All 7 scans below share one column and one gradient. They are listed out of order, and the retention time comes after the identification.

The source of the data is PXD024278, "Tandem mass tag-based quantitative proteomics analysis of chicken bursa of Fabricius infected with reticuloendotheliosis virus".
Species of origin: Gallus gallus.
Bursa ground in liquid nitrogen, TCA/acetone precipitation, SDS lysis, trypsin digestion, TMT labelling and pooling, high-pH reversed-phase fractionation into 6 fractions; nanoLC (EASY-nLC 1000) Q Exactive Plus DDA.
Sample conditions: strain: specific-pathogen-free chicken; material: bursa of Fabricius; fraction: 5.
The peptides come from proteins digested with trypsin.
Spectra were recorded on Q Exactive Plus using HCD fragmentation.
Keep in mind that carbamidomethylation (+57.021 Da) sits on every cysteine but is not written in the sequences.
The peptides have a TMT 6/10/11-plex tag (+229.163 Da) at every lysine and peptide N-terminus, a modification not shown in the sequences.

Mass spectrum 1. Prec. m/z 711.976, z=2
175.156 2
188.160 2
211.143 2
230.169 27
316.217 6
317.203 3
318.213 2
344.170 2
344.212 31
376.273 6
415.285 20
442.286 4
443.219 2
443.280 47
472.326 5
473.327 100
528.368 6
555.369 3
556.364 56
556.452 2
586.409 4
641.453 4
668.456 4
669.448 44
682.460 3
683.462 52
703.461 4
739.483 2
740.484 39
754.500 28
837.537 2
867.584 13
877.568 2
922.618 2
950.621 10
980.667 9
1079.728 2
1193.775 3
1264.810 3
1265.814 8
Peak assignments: 376.273 = y(1) +K, 473.327 = y(2) +P, 586.409 = y(3) +L, 683.462 = y(4) +P, 754.500 = y(5) +A, 867.584 = y(6) +I, 980.667 = y(7) +I, 1079.728 = y(8) +V, 344.212 = b(1) +N, 443.280 = b(2) +V, 556.364 = b(3) +I, 669.448 = b(4) +I, 740.484 = b(5) +A, 837.537 = b(6) +P, 950.621 = b(7) +L, 316.217 = a(1), 415.285 = a(2), 528.368 = a(3), 641.453 = a(4), 703.461 = parent-NH3(2+), 211.143 = internal PL, 230.169 = tag ion
Top candidate: NVIIAPLPK (99%)
Eluted at 28.1 min

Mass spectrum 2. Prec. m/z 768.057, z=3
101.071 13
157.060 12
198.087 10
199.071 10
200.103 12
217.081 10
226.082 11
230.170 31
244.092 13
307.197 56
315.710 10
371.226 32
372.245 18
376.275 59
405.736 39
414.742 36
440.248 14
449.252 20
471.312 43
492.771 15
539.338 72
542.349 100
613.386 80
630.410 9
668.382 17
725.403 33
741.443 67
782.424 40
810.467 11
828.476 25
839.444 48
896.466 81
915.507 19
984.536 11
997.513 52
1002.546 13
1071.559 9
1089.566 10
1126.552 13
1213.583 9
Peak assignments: 376.275 = y(1) +K, 539.338 = y(2) +Y, 668.382 = y(3) +E, 725.403 = y(4) +G, 782.424 = y(5) +G, 839.444 = y(6) +G, 896.466 = y(7) +G, 997.513 = y(8) +T, 1126.552 = y(9) +E, 1213.583 = y(10) +S, 372.245 = b(2) +AA, 471.312 = b(3) +V, 542.349 = b(4) +A, 613.386 = b(5) +A, 741.443 = b(6) +Q, 828.476 = b(7) +S, 915.507 = b(8) +S, 1002.546 = b(9) +S, 1089.566 = b(10) +S, 810.467 = b(7)-H2O, 984.536 = b(9)-H2O, 1071.559 = b(10)-H2O, 199.071 = internal SE-H2O, 200.103 = internal AQ, 217.081 = internal SE, 226.082 = internal GGE-H2O, 244.092 = internal GGE, 101.071 = imm Q, 230.170 = tag ion
Top candidate: AAVAAQSSSSSETGGGGEYK (99%)
Eluted at 13.6 min

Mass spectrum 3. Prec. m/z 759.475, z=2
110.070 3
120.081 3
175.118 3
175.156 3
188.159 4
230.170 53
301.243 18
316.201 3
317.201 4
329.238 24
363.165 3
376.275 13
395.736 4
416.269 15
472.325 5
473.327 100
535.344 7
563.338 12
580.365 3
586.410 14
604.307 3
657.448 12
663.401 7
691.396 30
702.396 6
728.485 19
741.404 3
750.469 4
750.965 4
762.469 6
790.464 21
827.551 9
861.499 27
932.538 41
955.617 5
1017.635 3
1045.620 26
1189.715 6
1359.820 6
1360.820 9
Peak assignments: 376.275 = y(1) +K, 473.327 = y(2) +P, 586.410 = y(3) +L, 657.448 = y(4) +A, 728.485 = y(5) +A, 827.551 = y(6) +V, 955.617 = y(7) +Q, 1189.715 = y(9) +SF, 329.238 = b(1) +V, 416.269 = b(2) +S, 563.338 = b(3) +F, 691.396 = b(4) +Q, 790.464 = b(5) +V, 861.499 = b(6) +A, 932.538 = b(7) +A, 1045.620 = b(8) +L, 301.243 = a(1), 535.344 = a(3), 663.401 = a(4), 762.469 = a(5), 750.469 = parent-H2O(2+), 750.965 = parent-NH3(2+), 363.165 = internal SFQ, 120.081 = imm F, 230.170 = tag ion
Top candidate: VSFQVAALPK (99%)
Eluted at 28.4 min

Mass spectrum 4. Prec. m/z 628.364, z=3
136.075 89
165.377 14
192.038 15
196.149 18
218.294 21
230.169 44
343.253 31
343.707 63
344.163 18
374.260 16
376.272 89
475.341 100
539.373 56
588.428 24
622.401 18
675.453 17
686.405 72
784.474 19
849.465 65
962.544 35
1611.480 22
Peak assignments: 376.272 = y(1) +K, 475.341 = y(2) +V, 588.428 = y(3) +I, 675.453 = y(4) +S, 343.253 = b(1) +L, 539.373 = b(3) +PV, 686.405 = b(4) +M(ox), 849.465 = b(5) +Y, 962.544 = b(6) +L, 344.163 = internal PVM(ox), 136.075 = imm Y, 230.169 = tag ion
Top candidate: LPVM(ox)YLMDSIVK (99%)
Eluted at 37.2 min

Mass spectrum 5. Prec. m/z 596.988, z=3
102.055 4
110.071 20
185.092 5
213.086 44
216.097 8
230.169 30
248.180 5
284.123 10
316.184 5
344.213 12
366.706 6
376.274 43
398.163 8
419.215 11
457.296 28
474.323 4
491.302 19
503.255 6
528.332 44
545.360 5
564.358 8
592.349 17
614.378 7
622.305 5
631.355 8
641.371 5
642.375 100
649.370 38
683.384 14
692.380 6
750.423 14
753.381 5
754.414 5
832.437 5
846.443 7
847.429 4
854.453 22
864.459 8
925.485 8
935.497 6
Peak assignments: 376.274 = y(1) +K, 491.302 = y(2) +D, 592.349 = y(3) +T, 649.370 = y(4) +G, 750.423 = y(5) +T, 864.459 = y(6) +N, 935.497 = y(7) +A, 344.213 = b(1) +N, 457.296 = b(2) +L, 528.332 = b(3) +A, 642.375 = b(4) +N, 854.453 = b(6) +PD, 925.485 = b(7) +A, 631.355 = y(4)-H2O, 316.184 = y(4)-H2O(2+), 366.706 = y(5)-H2O(2+), 846.443 = y(6)-H2O, 847.429 = y(6)-NH3, 622.305 = y(10)-H2O(2+), 614.378 = a(4), 185.092 = internal PD-CO, 213.086 = internal PD, 216.097 = internal NT, 284.123 = internal PDA, 398.163 = internal ANPD, 230.169 = tag ion
Top candidate: NLANPDANTGTDK (99%)
Eluted at 14.6 min

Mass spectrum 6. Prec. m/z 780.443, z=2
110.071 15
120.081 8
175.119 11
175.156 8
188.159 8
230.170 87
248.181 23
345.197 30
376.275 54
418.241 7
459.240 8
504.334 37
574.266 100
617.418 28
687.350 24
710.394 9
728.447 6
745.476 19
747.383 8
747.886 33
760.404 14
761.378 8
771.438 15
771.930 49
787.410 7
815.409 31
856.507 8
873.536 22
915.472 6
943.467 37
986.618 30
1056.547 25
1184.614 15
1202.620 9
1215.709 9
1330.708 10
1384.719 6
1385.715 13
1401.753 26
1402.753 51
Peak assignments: 376.275 = y(1) +K, 504.334 = y(2) +Q, 617.418 = y(3) +L, 745.476 = y(4) +Q, 873.536 = y(5) +Q, 986.618 = y(6) +I, 345.197 = b(1) +D, 459.240 = b(2) +N, 574.266 = b(3) +D, 687.350 = b(4) +I, 815.409 = b(5) +Q, 943.467 = b(6) +Q, 1056.547 = b(7) +L, 1184.614 = b(8) +Q, 728.447 = y(4)-NH3, 856.507 = y(5)-NH3, 787.410 = a(5), 915.472 = a(6), 771.438 = parent-H2O(2+), 771.930 = parent-NH3(2+), 230.170 = tag ion
Top candidate: DNDIQQLQK (99%)
Eluted at 16.7 min

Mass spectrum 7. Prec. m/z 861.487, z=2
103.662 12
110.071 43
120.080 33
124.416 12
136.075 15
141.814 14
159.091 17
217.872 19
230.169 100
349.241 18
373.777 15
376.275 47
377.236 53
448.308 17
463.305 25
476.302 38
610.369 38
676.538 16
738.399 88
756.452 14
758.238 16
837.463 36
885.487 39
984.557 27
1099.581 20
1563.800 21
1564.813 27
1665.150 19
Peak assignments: 376.275 = y(1) +K, 463.305 = y(2) +S, 610.369 = y(3) +F, 885.487 = y(5) +FQ, 984.557 = y(6) +V, 1099.581 = y(7) +D, 377.236 = b(1) +F, 476.302 = b(2) +V, 738.399 = b(4) +FD, 837.463 = b(5) +V, 349.241 = a(1), 448.308 = a(2), 120.080 = imm F, 230.169 = tag ion
Top candidate: FVFDVFQFSK (99%)
Eluted at 37.3 min